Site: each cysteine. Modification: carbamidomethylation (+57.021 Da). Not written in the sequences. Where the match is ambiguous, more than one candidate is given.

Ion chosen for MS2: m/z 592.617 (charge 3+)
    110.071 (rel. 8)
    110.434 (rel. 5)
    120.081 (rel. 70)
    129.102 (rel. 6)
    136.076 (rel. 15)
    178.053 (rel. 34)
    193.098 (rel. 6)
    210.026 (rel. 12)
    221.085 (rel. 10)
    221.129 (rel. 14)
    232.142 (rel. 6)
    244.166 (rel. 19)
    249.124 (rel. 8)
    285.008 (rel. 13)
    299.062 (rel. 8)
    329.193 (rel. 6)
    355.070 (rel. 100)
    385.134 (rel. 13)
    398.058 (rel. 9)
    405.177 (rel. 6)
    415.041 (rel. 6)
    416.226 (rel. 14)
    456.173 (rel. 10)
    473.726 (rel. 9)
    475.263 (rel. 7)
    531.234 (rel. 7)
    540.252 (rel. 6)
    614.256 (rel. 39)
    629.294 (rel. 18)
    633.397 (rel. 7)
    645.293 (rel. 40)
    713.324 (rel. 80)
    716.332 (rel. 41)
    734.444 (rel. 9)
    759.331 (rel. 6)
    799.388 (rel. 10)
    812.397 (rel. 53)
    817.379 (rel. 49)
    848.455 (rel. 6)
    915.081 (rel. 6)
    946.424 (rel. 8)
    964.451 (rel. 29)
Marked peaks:
immonium H	110.071
immonium F	120.081
FT-CO internal	221.129
FT internal	249.124
y3	329.193
y4	416.226
y9-H2O 2+	473.726
b5	614.256
y6	645.293
b6	713.324
y7	716.332
b7	812.397
y8	817.379
y9	964.451
Call: HEFAEVVFTANDSGPR
How sure: near certain
Also possible: none
Modified residues: none | Theoretical neutral mass: 1774.8275 Da | Intensity explained: 56% | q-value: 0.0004 | Observed mass: 1774.829 Da | Order taken from the database: H1-E5, N11-D12, G14-R16

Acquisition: Organism(s): Homo sapiens. Enzymatic digestion was performed using trypsin. The mass spectrometer was LTQ Orbitrap Elite. Processing: isotope clusters collapsed and converted to charge 1; other peaks left as measured.